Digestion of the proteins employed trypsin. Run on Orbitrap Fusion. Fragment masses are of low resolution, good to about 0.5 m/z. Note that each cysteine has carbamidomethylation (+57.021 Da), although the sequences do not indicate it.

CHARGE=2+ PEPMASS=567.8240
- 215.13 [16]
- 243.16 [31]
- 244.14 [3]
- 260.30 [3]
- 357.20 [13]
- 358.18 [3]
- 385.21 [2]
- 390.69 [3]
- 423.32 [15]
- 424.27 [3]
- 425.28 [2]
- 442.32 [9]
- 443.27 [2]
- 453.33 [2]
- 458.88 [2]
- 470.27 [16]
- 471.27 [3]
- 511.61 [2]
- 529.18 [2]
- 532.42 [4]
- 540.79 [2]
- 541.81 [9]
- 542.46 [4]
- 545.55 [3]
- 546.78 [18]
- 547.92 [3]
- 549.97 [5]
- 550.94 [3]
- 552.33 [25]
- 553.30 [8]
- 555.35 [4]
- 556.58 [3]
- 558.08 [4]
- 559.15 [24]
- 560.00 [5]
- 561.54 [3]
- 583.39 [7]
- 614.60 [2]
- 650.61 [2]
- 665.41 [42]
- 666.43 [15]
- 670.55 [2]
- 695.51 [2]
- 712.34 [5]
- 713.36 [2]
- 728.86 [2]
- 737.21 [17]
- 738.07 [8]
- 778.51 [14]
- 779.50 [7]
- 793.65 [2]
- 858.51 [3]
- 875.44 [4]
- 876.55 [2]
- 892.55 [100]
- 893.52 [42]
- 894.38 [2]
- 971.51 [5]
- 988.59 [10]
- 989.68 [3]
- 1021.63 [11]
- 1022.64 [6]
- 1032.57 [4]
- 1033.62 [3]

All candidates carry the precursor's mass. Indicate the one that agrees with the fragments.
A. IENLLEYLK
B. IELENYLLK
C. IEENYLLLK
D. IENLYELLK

Answer: A

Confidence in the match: almost certain, 99%
Matched peaks:
215.13 → a2
243.16 → b2
260.30 → y2
357.20 → b3
358.18 → b3 isotope
423.32 → y3
424.27 → y3 isotope
442.32 → a4
453.33 → b4-NH3
470.27 → b4
471.27 → b4 isotope
552.33 → y4
553.30 → y4 isotope
555.35 → a5
559.15 → parent-H2O 2+
583.39 → b5
665.41 → y5
666.43 → y5 isotope
712.34 → b6
713.36 → b6 isotope
778.51 → y6
779.50 → y6 isotope
858.51 → b7-NH3
875.44 → b7
876.55 → b7 isotope
892.55 → y7
893.52 → y7 isotope
971.51 → b8-NH3
988.59 → b8
989.68 → b8 isotope
1021.63 → y8
1022.64 → y8 isotope